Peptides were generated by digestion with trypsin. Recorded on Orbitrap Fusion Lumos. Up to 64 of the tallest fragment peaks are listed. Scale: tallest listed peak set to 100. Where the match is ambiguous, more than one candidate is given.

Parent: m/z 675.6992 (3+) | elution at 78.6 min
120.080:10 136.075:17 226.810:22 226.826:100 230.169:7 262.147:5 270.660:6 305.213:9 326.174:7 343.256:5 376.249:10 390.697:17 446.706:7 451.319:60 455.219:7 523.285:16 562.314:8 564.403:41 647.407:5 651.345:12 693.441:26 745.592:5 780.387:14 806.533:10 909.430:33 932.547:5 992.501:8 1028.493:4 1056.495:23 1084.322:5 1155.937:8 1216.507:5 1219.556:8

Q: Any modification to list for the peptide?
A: Yep: a TMTpro tag on the N-terminus, oxidation on M2 and a TMTpro tag on K11.

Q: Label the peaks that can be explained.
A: {"451.32": "y1", "564.40": "y2", "693.44": "y3", "806.53": "y4", "376.25": "b1", "523.29": "b2", "651.35": "b3", "780.39": "b4", "909.43": "b5", "1056.50": "b6", "1219.56": "b7", "992.50": "b6-CH4SO", "120.08": "immonium F", "136.08": "immonium Y", "305.21": "whole tag"}

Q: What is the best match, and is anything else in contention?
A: [+304.2071]-AM[+15.9949]QEEFYLELK[+304.2071] (firm, 99%)

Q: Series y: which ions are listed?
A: y1, y2, y3 and y4.

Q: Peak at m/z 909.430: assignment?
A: The peak at m/z 909.430 belongs to b5, i.e. the first 5 residues (AMQEE), charge 1+.

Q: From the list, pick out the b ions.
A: b1, b2, b3, b4, b5, b6 and b7.

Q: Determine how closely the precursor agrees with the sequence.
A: Theoretical m/z = 675.7001, thus error = -1.4 ppm.